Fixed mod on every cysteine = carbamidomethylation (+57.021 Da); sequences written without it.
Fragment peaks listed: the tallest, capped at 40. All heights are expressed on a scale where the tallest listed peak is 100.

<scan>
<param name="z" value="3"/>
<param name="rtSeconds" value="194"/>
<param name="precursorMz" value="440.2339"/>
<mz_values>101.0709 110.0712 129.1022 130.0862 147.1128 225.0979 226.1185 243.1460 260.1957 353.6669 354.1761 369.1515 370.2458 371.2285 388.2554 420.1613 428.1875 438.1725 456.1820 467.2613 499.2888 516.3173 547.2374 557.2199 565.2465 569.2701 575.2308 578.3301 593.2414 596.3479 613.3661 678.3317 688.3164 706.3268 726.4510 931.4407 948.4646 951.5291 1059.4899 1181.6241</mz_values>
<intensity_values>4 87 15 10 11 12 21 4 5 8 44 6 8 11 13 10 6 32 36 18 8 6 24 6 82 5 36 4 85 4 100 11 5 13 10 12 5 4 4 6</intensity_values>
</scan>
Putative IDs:
1. HSGSSHLPQQLK	almost certain
Mods: none
Chemical formula: C56H91N19O18
Calculated mass: 1317.6789 Da
Share of listed intensity explained: 92%
Backbone bonds with an ion: 10 of 11
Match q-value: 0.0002
Fragment ions:
y1 +K 147.1128
y2 +L 260.1957
y3 +Q 388.2554
y4 +Q 516.3173
y5 +P 613.3661
y6 +L 726.4510
y11 1181.6241
b2 +HS 225.0979
b4 +GS 369.1515
b5 +S 456.1820
b6 +H 593.2414
b7 +L 706.3268
b7²⁺ 353.6669
b9 +PQ 931.4407
b10 +Q 1059.4899
y1-H2O 129.1022
y1-NH3 130.0862
y3-H2O 370.2458
y3-NH3 371.2285
y4-NH3 499.2888
y8-NH3²⁺ 467.2613
b5-H2O 438.1725
b6-H2O 575.2308
b7-H2O 688.3164
a5 428.1875
a6 565.2465
a7 678.3317
internal PQ 226.1185
internal PQQ 354.1761
immonium Q 101.0709
immonium H 110.0712

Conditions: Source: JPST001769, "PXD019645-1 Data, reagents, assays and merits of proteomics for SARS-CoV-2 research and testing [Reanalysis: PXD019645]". The protein sample was treated with trypsin for digestion. Acquired on Orbitrap Fusion Lumos.